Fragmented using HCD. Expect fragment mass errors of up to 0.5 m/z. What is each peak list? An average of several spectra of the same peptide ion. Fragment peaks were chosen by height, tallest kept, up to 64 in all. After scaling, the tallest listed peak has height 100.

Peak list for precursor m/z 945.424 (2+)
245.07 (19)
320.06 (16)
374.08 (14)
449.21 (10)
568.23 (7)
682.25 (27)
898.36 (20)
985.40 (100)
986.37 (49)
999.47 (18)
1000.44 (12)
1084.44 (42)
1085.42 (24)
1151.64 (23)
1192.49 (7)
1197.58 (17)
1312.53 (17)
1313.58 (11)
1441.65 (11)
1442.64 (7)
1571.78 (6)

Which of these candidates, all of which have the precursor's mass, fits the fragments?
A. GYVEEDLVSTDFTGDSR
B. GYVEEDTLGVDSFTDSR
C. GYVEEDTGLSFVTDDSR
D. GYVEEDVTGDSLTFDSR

A

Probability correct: 99%
Ion assignments: y6 (682.25) | y8 (898.36) | y9 (985.40) | y10 (1084.44) | y11 (1197.58) | y12 (1312.53) | y13 (1441.65) | b3 (320.06) | b4 (449.21) | y2-17 (245.07) | y9 13C (986.37) | y10 13C (1085.42) | y12 13C (1313.58) | y13 13C (1442.64)